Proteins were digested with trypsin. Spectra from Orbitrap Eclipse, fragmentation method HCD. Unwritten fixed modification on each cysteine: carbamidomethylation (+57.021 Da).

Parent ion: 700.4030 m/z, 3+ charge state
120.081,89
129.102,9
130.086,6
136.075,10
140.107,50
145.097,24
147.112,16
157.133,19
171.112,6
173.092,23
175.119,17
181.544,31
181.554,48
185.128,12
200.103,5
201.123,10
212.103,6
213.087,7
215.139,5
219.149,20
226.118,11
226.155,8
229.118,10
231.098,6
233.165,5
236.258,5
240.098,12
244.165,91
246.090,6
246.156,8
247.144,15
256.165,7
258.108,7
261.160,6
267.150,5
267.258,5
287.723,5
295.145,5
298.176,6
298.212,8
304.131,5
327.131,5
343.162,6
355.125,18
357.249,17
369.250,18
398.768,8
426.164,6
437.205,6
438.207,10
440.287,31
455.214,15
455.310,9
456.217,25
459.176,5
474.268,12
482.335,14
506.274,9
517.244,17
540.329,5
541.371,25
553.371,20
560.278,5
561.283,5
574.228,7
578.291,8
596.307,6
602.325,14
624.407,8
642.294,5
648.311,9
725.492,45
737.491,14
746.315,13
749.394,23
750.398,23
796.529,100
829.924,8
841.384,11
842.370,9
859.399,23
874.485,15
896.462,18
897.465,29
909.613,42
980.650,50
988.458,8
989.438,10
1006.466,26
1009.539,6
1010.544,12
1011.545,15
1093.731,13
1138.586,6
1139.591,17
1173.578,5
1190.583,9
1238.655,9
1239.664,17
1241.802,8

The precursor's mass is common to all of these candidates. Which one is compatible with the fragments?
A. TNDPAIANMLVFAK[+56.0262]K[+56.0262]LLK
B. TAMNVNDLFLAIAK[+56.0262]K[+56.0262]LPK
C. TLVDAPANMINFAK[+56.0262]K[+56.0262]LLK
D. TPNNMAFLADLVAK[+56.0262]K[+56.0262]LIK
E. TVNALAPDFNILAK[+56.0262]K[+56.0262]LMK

Answer: B
Matched ions (b and y): 1 for A, 18 for B, 2 for C, 1 for D and 2 for E.

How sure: 90%
Assigned peaks:
120.08	imm F
129.10	y1-18
130.09	y1-17
145.10	a2
147.11	y1
157.13	internal LA-28
173.09	b2
185.13	internal LA
201.12	internal DL-28
226.16	y2-18
229.12	internal DL
233.17	internal LF-28
244.17	y2
246.09	internal MN
256.17	internal AK[+56.0262]
261.16	internal LF
298.21	internal K[+56.0262]L
304.13	b3
343.16	internal NDL
357.25	y3
369.25	internal K[+56.0262]K[+56.0262]
398.77	y6^2
440.29	internal AK[+56.0262]K[+56.0262]
455.31	y7^2
482.34	internal K[+56.0262]K[+56.0262]L
517.24	b5
541.37	y4
553.37	internal IAK[+56.0262]K[+56.0262]
725.49	y5
746.32	b7
796.53	y6
841.38	b8-18
842.37	b8-17
859.40	b8
909.61	y7
980.65	y8
988.46	b9-18
989.44	b9-17
1006.47	b9
1093.73	y9
1190.58	b11